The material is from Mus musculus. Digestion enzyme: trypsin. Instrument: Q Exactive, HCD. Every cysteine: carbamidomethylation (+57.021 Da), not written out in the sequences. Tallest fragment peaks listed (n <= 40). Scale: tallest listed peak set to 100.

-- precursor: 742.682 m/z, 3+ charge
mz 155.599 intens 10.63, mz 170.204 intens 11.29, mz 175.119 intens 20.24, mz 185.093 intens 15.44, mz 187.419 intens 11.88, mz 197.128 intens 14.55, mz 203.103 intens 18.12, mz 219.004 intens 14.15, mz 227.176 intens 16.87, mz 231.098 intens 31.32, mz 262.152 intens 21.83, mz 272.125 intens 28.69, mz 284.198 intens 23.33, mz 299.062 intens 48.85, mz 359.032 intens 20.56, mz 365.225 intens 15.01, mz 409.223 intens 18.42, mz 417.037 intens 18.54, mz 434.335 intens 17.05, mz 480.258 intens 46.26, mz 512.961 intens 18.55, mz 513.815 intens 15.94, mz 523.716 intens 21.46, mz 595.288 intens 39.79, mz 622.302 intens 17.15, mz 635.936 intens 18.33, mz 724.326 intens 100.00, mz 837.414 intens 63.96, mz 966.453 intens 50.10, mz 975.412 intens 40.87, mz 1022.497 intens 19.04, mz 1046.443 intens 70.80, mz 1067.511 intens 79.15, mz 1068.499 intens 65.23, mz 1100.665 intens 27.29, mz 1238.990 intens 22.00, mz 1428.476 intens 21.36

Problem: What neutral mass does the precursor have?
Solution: First m/z − 1.00728, then × 3: 2225.024 Da.

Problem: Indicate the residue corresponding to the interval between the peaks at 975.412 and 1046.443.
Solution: The separation is 71.031, consistent with alanine (A) at residue mass 71.037.

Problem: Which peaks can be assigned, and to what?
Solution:
y1: 175.119
y2: 262.152
y3: 409.223
y4: 480.258
y5: 595.288
y6: 724.326
y7: 837.414
y8: 966.453
y9: 1067.511
b2: 185.093
b10: 975.412
b11: 1046.443
internal TE-CO: 203.103
internal TE: 231.098
internal PSS: 272.125

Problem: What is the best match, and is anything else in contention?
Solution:
1) SPAPSSDFADAITELEDAFSR: 99%

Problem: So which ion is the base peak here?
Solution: For m/z 724.326, the assignment is y6: the last 6 residues (EDAFSR), charge 1+.